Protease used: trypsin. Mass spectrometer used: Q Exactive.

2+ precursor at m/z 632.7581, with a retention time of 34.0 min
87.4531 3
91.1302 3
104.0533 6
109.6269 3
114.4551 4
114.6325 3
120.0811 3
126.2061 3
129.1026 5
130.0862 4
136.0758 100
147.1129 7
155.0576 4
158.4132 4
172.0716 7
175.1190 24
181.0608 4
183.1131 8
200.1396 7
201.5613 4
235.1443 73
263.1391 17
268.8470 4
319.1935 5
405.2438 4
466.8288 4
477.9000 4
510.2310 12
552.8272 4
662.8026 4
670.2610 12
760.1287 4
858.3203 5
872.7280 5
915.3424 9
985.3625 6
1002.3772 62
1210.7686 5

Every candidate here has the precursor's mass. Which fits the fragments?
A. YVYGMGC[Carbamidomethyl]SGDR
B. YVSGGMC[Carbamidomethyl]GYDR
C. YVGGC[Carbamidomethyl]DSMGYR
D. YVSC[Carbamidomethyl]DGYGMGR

It is B, YVSGGMC[Carbamidomethyl]GYDR.

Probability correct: 99%
Fragment annotation:
- immonium Y, 136.0758
- a2, 235.1443
- y9, 1002.3772
- y1, 175.1190
- b2, 263.1391
- y4, 510.2310
- y5, 670.2610
- y8, 915.3424
- immonium M, 104.0533
- y7, 858.3203